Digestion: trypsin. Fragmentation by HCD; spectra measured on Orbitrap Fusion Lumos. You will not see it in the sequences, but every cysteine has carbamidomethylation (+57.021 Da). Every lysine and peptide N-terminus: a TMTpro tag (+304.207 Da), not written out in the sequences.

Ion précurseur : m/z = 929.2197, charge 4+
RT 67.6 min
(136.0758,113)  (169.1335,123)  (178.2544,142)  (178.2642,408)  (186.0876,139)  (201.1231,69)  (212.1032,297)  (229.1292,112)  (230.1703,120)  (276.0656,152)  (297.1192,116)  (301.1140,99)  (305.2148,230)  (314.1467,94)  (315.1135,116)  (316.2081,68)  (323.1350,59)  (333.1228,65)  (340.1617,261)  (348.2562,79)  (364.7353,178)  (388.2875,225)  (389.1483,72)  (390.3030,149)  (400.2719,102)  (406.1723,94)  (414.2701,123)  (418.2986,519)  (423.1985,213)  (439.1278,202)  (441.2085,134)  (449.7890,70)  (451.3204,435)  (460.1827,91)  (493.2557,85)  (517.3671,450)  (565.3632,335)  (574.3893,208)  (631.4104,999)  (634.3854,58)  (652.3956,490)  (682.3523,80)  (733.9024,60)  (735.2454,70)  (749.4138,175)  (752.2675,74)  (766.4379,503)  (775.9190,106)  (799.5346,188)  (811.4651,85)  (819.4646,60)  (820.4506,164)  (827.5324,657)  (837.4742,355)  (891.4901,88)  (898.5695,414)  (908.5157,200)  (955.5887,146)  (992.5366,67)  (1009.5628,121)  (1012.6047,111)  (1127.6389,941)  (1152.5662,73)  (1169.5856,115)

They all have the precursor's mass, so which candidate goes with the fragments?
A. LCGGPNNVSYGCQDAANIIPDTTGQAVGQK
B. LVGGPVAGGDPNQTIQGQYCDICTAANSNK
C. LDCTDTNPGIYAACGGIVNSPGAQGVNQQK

Candidate B: LVGGPVAGGDPNQTIQGQYCDICTAANSNK. b and y ion matches: 2 for A, 17 for B and 2 for C.

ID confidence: 99%
Labelled peaks: immonium Y (136.0758); int. QG (186.0876); int. PN (212.1032); int. CD (276.0656); int. AGGD (301.1140); intact tag (305.2148); int. QGQ (314.1467); int. CTA-18 (315.1135); int. CTA (333.1228); int. PNQ (340.1617); int. CDI (389.1483); a1 (390.3030); b1 (418.2986); int. YCD (439.1278); int. PNQT (441.2085); y1 (451.3204); b2 (517.3671); y2 (565.3632); b3 (574.3893); b4 (631.4104); y3-18 (634.3854); y3 (652.3956); int. PNQTIQ (682.3523); y4-17 (749.4138); y4 (766.4379); a6 (799.5346); y5-18 (819.4646); y5-17 (820.4506); b6 (827.5324); y5 (837.4742); y6-17 (891.4901); b7 (898.5695); y6 (908.5157); b8 (955.5887); y7-17 (992.5366); y7 (1009.5628); b9 (1012.6047); b10 (1127.6389); y8-17 (1152.5662); y8 (1169.5856)